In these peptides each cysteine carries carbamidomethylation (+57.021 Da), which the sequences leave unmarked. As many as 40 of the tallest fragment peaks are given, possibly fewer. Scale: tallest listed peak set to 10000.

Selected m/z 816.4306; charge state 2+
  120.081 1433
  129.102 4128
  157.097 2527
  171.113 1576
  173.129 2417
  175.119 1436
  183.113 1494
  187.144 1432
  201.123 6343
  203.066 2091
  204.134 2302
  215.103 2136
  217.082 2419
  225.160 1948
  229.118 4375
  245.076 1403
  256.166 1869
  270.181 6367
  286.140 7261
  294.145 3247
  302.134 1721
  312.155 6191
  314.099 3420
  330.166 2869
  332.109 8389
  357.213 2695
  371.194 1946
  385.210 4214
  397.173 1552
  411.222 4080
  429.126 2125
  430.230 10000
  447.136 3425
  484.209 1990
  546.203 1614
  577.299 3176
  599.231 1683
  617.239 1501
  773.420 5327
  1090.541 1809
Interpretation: EVTVITTDPVFPEGK 99%
Calculated monoisotopic mass: 1630.8454 Da | Precursor error: +0.8 ppm | Share of listed intensity explained: 41% | Backbone bonds with an ion: 7 of 14 | Neutral mass: 1630.847 Da | Residues whose order the peaks leave open: E1-V2, V4-I5, T6-D8, P9-V10, P12-E13, G14-K15
Peak annotations: 204.134 is y2, 430.230 is y4, 577.299 is y5, 773.420 is y7, 1090.541 is y10, 229.118 is b2, 330.166 is b3, 129.102 is y1-H2O, 312.155 is b3-H2O, 411.222 is b4-H2O, 201.123 is a2, 120.081 is imm(F)

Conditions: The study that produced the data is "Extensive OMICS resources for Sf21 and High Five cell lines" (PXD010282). Organisms in this study: Spodoptera frugiperda and Trichoplusia ni. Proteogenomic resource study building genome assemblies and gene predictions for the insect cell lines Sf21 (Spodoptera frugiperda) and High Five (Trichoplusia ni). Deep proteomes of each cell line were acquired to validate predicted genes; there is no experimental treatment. Experimental condition: strain: Sf21; material: cells; extract: tryptic peptides, high pH reversed-phase prefractionated; method: MaxQuant Andromeda peak list, HCD FTMS. Cleaved with trypsin. The peak lists were processed by MaxQuant, which moves fragments of known charge to their 1+ m/z.